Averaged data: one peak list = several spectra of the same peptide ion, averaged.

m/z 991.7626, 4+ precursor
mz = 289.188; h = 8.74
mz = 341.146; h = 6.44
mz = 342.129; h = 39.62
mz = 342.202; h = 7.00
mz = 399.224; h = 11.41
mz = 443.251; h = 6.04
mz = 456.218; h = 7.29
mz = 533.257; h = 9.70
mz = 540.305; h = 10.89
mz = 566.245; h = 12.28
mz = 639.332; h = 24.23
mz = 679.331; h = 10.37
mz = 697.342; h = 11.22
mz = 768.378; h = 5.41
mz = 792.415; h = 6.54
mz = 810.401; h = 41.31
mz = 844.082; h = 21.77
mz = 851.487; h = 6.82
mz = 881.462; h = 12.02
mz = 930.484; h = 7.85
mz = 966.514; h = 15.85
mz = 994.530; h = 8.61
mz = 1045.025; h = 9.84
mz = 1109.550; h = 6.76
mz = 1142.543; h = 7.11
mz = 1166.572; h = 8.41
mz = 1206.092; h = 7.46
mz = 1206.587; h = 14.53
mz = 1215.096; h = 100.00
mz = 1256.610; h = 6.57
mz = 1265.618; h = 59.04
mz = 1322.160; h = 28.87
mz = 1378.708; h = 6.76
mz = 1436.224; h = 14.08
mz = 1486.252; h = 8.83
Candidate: ELPDELLALVDIITPNETEAEKLTGIRVENDEDAAK [highly likely]
Chemical formula: C171H283N43O64; Theoretical neutral mass: 3963.0212 Da; Bonds covered: 12 of 35
Peaks accounted for: 289.188: y3; 341.146: internal-PNE; 342.129: internal-PDE; 342.202: internal-DII; 399.224: internal-ALVD; 443.251: internal-DIIT; 533.257: y5; 566.245: b5-18; 639.332: internal-PDELLA; 679.331: b6-18; 697.342: b6; 792.415: b7-18; 844.082: y23^3; 881.462: b8; 1045.025: y19^2; 1109.550: y20^2; 1166.572: y21^2; 1206.092: y22-18^2; 1206.587: y22-17^2; 1215.096: y22^2; 1256.610: y23-18^2; 1265.618: y23^2; 1322.160: y24^2; 1378.708: y25^2; 1436.224: y26^2

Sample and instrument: The specimen is from Escherichia coli. Peptides were fragmented with HCD.